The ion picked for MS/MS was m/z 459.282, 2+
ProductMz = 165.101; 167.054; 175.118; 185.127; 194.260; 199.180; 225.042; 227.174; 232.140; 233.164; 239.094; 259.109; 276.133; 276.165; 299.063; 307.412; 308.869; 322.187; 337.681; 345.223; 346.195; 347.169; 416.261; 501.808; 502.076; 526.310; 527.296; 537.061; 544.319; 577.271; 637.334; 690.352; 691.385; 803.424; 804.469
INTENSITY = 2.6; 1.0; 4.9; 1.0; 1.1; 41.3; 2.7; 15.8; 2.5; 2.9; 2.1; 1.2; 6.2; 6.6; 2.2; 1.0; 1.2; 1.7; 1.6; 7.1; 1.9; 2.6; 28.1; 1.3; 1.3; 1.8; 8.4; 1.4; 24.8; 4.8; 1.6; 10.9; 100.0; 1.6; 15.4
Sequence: LLFQALGR
How sure: 99%
Close rivals: -
Modifications: none
Elemental formula: C43H72N12O10
Species: Homo sapiens
Precursor neutral mass: 916.549 Da
Peptide ends: one end was not made by the enzyme
Order not fixed by the main ion series: none
Fragment matches: 175.118: y1; 232.140: y2; 345.223: y3; 416.261: y4; 544.319: y5; 691.385: y6; 346.195: y6 2+; 804.469: y7; 227.174: b2; 527.296: y5-NH3; 337.681: y6-NH3 2+; 199.180: a2; 185.127: AL internal; 276.133: FQ internal; 347.169: FQA internal

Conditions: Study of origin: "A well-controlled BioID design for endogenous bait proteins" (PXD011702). The sample comes from Homo sapiens. Peptides were generated by digestion with trypsin. Mass spectrometer used: Q Exactive. Fragment peaks have been charge-reduced to 1+ wherever their charge could be determined.